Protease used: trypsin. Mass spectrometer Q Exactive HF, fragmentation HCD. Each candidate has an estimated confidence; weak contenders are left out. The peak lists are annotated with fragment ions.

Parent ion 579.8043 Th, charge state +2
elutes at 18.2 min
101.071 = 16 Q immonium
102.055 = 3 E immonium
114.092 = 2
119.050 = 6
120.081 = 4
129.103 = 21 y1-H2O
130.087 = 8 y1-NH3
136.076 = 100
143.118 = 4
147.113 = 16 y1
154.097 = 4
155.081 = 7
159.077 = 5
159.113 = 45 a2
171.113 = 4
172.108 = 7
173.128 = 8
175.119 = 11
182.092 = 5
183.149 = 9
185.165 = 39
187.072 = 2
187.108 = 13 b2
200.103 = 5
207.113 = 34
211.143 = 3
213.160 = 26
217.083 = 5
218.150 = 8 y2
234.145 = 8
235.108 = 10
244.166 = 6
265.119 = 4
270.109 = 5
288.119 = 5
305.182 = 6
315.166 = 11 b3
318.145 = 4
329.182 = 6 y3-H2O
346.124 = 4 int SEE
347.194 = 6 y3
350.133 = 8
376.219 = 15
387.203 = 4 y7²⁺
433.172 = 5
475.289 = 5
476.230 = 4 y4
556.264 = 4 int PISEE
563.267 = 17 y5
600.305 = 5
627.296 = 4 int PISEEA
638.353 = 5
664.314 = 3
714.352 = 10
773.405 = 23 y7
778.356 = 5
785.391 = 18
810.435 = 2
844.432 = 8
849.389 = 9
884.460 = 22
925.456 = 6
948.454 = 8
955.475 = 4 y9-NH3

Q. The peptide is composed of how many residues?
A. 11 residues.

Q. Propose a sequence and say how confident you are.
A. SVQAPISEEAK (prob. 0.99)

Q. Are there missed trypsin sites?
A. Missed cleavages: none.

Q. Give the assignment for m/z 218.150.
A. The m/z 218.150 peak is y2, meaning the last 2 residues (AK), charge 1+.

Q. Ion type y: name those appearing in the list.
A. y1, y2, y3, y4, y5 and y7.